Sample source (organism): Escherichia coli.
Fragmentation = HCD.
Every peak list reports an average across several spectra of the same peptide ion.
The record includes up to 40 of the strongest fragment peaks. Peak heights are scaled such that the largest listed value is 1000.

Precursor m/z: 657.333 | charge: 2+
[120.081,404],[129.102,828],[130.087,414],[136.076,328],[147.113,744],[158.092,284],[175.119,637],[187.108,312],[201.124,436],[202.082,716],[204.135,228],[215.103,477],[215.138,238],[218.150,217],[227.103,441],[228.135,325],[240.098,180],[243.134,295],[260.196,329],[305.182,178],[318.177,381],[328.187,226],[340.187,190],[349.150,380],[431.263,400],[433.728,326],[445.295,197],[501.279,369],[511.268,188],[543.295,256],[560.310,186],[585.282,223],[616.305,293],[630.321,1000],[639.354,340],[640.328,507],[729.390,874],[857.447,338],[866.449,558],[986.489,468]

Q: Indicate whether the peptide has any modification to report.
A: No, none to report.

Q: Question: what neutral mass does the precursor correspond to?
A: With 1.00728 as the proton mass, (m/z − 1.00728) × 2 = 1312.651 Da.

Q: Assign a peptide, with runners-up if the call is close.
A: SNFVHIDTGPAR (very high, 99%)

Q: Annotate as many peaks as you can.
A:
m/z 729.390: y7
m/z 202.082: b2
m/z 175.119: y1
m/z 866.449: y8
m/z 120.081: imm F
m/z 349.150: b3
m/z 501.279: y5
m/z 433.728: y8^2
m/z 616.305: y6
m/z 158.092: y1-NH3
m/z 585.282: b5

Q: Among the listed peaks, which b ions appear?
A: b2, b3 and b5.

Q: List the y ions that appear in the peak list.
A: y1, y5, y6, y7 and y8.

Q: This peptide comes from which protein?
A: Peptidoglycan L,D-endopeptidase MepK (mepK, P0AB06), residues 169 to 180.